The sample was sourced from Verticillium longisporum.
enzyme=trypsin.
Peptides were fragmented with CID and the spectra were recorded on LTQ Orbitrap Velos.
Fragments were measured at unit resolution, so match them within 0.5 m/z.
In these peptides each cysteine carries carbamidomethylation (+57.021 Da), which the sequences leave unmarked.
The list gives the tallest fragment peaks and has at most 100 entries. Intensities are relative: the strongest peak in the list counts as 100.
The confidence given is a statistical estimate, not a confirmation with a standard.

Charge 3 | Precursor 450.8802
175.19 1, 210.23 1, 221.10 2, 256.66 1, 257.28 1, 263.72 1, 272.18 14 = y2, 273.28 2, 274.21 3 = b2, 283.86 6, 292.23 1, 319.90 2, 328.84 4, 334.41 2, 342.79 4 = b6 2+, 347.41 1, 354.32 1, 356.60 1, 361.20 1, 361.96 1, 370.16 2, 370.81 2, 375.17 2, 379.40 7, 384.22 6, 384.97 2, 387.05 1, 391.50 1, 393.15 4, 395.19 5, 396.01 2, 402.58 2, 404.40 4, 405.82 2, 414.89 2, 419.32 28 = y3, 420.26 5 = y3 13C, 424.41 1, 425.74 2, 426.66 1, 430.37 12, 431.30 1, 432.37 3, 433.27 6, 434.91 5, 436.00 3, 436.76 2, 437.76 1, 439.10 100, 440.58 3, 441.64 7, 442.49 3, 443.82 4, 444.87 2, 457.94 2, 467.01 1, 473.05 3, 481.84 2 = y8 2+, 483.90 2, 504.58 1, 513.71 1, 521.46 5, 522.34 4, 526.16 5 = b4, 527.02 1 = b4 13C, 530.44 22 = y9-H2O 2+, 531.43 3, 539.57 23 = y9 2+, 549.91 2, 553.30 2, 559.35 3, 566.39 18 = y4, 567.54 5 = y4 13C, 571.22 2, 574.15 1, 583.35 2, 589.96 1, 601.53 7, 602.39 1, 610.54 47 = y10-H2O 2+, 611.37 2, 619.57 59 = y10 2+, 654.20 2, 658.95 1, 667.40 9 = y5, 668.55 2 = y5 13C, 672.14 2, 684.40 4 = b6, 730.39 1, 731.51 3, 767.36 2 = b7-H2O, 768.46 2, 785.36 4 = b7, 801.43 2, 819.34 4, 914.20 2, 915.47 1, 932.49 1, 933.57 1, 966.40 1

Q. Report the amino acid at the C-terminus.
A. Arginine (R).

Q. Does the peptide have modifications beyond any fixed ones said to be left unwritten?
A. None to report.

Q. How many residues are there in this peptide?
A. Residues: 11.

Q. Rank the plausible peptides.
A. ICDHGTTFFPR (prob. 0.99)

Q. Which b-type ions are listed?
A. b2, b4, b6 and b7.

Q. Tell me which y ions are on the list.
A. y2, y3, y4, y5, y8, y9 and y10.

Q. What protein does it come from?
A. Carbonic anhydrase (BN1708_001421, A0A0G4MTT0), residues 25 to 35; number of other genes with the same peptide: 4.